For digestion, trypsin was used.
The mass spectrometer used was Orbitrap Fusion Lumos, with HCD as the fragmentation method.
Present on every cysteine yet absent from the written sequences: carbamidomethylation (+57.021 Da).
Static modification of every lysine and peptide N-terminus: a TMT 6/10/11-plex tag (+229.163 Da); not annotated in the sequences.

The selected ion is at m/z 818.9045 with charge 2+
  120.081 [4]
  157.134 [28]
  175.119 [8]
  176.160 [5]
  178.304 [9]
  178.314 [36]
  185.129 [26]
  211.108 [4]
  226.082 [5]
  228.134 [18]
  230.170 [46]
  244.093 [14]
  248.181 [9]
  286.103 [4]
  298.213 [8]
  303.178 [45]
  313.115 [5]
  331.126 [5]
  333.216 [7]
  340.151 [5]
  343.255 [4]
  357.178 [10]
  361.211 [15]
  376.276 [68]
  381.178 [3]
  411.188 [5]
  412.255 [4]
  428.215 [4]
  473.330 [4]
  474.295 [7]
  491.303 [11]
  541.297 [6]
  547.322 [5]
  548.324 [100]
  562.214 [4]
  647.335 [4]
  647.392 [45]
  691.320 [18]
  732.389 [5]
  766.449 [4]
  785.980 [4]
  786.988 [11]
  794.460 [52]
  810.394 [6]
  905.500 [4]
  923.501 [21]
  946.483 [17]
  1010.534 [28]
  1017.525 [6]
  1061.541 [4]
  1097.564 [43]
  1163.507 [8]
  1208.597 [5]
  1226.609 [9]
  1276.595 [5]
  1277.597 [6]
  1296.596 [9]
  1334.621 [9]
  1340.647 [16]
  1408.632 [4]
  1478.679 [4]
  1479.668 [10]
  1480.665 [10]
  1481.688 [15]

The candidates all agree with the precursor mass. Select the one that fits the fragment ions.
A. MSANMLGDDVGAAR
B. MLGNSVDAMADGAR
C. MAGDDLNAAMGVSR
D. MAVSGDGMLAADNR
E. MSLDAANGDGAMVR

B
b and y ions matched in the spectrum: 3 for A, 11 for B, 3 for C, 3 for D and 3 for E.

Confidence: near certain
Fragment annotation:
ion	m/z
whole tag	230.17
y3+	303.18
y7+	691.32
b7+	946.48
b1+	361.21
b11+	1334.62
y1+	175.12
y12+	1163.51
a1+	333.22
b2+	474.30
b8+	1017.53
precursor-NH3++	810.39
y13+ 13C	1277.60
y13+	1276.60
b5+	732.39